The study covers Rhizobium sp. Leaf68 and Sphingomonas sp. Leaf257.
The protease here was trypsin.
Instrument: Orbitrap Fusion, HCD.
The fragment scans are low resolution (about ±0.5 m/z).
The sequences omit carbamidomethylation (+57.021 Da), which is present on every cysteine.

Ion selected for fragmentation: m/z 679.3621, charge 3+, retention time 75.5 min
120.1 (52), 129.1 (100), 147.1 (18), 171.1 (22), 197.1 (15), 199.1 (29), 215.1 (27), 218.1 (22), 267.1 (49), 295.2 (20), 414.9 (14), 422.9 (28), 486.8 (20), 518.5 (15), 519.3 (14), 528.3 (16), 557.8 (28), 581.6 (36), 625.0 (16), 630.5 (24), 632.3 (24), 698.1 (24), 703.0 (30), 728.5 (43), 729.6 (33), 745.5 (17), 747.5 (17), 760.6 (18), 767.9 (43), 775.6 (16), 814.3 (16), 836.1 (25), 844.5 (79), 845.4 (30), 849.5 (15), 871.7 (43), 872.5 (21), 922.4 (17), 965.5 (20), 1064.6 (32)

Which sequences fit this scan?
FFAHELYGVKPDIMAVAK - secure

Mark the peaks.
{"147.1": "y1", "218.1": "y2", "519.3": "y5", "747.5": "y7", "844.5": "y8", "422.9": "y8 2+", "486.8": "y9 2+", "836.1": "y15 2+", "557.8": "y15 3+", "871.7": "y16 2+", "581.6": "y16 3+", "295.2": "b2", "745.5": "b6", "965.5": "b8", "1064.6": "b9", "129.1": "y1-H2O", "267.1": "a2", "632.3": "b5 or y6", "703.0": "y13 2+ or b12 2+", "120.1": "immonium F", "845.4": "y8 iso1"}

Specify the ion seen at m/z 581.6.
The ion at m/z 581.6 is y16 3+, corresponding to the last 16 residues (AHELYGVKPDIMAVAK), charge 3+.